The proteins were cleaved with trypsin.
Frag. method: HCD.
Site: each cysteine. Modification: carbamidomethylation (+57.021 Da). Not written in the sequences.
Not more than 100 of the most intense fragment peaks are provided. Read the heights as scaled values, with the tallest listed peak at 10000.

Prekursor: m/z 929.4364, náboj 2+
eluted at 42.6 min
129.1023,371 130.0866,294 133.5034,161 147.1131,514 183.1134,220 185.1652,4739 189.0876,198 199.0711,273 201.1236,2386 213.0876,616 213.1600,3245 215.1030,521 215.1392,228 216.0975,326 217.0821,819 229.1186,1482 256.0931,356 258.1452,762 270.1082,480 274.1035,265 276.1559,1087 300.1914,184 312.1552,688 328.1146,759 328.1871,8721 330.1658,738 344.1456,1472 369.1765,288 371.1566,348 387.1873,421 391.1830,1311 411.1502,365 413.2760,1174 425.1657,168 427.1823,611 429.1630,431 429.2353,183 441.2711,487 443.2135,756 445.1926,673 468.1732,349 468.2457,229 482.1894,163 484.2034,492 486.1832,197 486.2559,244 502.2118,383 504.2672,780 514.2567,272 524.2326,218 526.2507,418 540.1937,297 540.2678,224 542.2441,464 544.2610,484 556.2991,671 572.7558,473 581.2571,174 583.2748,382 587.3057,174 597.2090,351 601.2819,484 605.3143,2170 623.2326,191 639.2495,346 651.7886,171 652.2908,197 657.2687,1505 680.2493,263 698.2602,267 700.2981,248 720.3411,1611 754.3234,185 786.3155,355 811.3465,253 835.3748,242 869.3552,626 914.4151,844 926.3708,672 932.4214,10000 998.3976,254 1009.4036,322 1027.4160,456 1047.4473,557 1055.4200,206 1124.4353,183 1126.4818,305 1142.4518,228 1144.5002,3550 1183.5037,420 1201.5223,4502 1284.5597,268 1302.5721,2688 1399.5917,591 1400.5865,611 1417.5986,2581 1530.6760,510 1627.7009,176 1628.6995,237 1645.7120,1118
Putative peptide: IVDIDTGPDPDDTLDEK, probability 0.99
PTMs: none; Chemical formula: C78H124N18O34; Error: +3.0 ppm; Intensity explained: 87%; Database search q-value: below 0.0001; Measured neutral mass: 1856.858 Da; Residues the ladder does not order: I1-V2
Marked peaks:
  932.4214 y8
  328.1871 b3
  185.1652 a2
  1201.5223 y11
  1144.5002 y10
  213.1600 b2
  1302.5721 y12
  1417.5986 y13
  201.1236 DI-CO internal
  605.3143 y5
  720.3411 y6
  657.2687 PDDTLD internal
  229.1186 DI internal
  344.1456 DID internal
  391.1830 y3
  413.2760 a4
  1645.7120 y15
  276.1559 y2
  914.4151 y8-H2O
  217.0821 DT internal
  504.2672 y4
  258.1452 y2-H2O
  328.1146 DPD internal
  443.2135 VDID internal
  330.1658 IDT internal
  312.1552 IDT-H2O internal
  445.1926 DIDT internal
  556.2991 b5
  213.0876 PD internal
  1400.5865 y13-H2O+i
  1399.5917 y13-H2O
  1047.4473 y9
  215.1030 VD internal
  147.1131 y1
  1530.6760 y14
  441.2711 b4
  270.1082 GPD internal
  572.7558 y10^2
  542.2441 PDDTL internal
  429.1630 PDDT internal
  387.1873 IDTG internal
  1183.5037 y11-H2O
  129.1023 y1-H2O
  256.0931 DTG-H2O internal
  371.1566 DTGP internal
  1126.4818 y10-H2O
  540.1937 PDPDD internal
  130.0866 y1-NH3
  199.0711 DT-H2O internal
  1284.5597 y12-H2O
  274.1035 DTG internal
  700.2981 y13-H2O^2
  486.2559 y4-H2O
  835.3748 y7
  1628.6995 y15-H2O+i
  215.1392 TL internal
  524.2326 y9^2
  189.0876 DT-CO internal
  652.2908 y12^2+i
  300.1914 a3
  1627.7009 y15-H2O
  587.3057 y5-H2O
  651.7886 y12^2
  425.1657 PDPD internal